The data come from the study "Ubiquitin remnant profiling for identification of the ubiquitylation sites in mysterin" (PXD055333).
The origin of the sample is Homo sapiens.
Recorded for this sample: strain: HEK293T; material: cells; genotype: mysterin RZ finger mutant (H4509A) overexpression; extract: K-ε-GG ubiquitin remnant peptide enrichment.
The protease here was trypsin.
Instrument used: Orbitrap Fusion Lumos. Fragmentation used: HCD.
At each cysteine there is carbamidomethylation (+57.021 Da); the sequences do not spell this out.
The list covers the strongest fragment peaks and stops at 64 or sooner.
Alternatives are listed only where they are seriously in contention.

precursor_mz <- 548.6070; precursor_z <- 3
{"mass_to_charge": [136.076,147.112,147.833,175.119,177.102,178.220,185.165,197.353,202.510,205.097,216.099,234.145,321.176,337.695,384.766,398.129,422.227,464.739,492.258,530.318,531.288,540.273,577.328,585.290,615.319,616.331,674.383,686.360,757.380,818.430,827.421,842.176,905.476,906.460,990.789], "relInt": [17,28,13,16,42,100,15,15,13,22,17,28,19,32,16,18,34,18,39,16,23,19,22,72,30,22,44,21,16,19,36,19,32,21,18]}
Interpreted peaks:
147.112 y1
234.145 y2
577.328 y4
674.383 y5
337.695 y5^2
818.430 y7
905.476 y8
531.288 y10^2
205.097 b2
177.102 a2
136.076 Y immonium
Assignment: GFSQYGVSGSPTK[GG]SK - 98%
Modifications: a diglycine remnant of ubiquitin on K13 | Monoisotopic mass: 1642.7951 Da | Matched intensity: 33% | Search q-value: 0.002 | Measured neutral mass: 1642.799 Da